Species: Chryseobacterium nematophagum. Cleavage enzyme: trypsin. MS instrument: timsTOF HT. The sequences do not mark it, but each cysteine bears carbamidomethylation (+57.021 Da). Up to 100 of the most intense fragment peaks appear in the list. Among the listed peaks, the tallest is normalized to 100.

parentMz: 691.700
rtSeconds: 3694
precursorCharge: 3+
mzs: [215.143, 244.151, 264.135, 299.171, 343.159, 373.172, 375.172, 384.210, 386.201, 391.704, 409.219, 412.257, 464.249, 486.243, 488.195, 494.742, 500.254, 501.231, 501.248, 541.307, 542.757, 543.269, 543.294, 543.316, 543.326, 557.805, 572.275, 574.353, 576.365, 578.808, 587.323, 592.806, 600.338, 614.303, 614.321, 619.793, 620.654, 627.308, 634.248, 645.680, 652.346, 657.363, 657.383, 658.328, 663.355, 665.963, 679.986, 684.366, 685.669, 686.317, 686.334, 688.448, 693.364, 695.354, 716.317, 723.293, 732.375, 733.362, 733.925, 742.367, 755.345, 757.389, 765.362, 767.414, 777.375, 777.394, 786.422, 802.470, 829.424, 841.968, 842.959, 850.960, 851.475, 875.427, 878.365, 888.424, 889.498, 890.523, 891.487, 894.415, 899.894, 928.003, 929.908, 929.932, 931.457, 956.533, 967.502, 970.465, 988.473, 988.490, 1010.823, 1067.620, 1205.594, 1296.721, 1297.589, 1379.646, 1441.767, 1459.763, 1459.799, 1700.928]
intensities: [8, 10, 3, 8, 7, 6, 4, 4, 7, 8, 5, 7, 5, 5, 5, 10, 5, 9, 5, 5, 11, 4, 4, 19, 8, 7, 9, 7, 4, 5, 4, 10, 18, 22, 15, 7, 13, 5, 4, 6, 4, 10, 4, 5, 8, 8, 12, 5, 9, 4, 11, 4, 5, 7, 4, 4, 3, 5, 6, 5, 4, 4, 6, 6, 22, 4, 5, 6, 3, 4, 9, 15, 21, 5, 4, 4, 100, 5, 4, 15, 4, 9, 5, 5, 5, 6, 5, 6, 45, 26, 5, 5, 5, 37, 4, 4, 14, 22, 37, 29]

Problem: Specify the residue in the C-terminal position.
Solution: K = lysine.

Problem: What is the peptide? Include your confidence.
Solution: N[Deamidated]SGIQIYPNPVSDILNVTK (very likely, 95%)

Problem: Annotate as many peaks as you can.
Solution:
y5: 574.353
y7: 802.470
y8: 889.498
y10++: 543.316
y11++: 600.338
y12: 1296.721
y13: 1459.763
y15: 1700.928
y15++: 850.960
b4: 373.172
b5: 501.231
b6: 614.321
b7: 777.375
b9: 988.473
y10-H2O: 1067.620
y13-H2O: 1441.767
y15-H2O++: 841.968
b9-H2O: 970.465
internal-GIQ: 299.171
internal-SGIQ: 386.201
internal-GIQI: 412.257

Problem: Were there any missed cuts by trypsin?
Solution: Missed cleavages: none.